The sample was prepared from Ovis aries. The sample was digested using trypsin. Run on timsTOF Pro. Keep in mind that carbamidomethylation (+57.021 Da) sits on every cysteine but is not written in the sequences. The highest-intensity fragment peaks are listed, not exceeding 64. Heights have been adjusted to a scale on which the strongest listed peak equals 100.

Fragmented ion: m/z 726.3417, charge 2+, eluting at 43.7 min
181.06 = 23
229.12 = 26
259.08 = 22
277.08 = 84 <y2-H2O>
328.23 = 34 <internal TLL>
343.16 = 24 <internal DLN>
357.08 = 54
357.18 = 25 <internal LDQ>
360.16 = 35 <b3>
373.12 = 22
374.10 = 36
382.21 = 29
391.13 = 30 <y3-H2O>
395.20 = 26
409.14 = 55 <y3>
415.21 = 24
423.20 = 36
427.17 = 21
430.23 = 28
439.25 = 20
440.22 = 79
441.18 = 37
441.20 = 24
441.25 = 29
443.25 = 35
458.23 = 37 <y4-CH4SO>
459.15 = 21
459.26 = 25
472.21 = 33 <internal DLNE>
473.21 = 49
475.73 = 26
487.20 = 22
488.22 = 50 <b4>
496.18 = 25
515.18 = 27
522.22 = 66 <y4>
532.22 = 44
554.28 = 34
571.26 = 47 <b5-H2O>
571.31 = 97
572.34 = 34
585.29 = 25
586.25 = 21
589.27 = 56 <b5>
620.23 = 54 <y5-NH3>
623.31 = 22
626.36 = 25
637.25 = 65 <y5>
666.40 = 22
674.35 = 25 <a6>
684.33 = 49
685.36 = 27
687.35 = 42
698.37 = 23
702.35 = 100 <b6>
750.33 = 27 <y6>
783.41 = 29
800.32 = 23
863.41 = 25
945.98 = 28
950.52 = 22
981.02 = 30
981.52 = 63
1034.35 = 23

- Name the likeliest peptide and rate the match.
    MLDQTLLDLNEM(ox) | 99%

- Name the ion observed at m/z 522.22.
  The ion y4 accounts for m/z 522.22: the last 4 residues (LNEM), charge 1+.